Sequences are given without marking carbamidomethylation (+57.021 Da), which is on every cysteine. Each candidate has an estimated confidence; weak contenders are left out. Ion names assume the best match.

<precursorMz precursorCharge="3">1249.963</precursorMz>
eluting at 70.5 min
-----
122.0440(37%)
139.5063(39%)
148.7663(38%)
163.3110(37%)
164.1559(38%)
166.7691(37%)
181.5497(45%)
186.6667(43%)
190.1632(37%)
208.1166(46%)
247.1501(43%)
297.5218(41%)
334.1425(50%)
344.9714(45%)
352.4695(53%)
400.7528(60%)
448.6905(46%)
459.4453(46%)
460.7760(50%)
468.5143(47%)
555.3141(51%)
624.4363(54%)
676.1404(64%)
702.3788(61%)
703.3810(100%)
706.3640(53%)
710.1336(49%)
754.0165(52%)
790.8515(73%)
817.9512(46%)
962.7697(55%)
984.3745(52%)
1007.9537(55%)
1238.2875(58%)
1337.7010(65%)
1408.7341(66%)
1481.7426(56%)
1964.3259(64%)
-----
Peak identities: 703.3810 is y7 | 1337.7010 is y15 | 1408.7341 is y16 | 817.9512 is y18^2 | 555.3141 is b5 | 702.3788 is b6 | 1007.9537 is b18^2
Suggested sequence: TPDKLFSFAESAEENGYQVIIAGAGGAAHLPGM[+15.9949]IAAK
Confidence in the match: 0.60
Other possibilities: something else (confidence 0.40)
Measured neutral mass: 3746.867 Da

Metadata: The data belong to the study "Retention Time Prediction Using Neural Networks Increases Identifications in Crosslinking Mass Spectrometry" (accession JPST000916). Material from Escherichia coli was analysed. Sample details: material: Fanconi anaemia monoubiquitin ligase complex; extract: SCX fractionation; fraction: SCX 25 to 28. Protease for the digest: trypsin. Instrument = Q Exactive.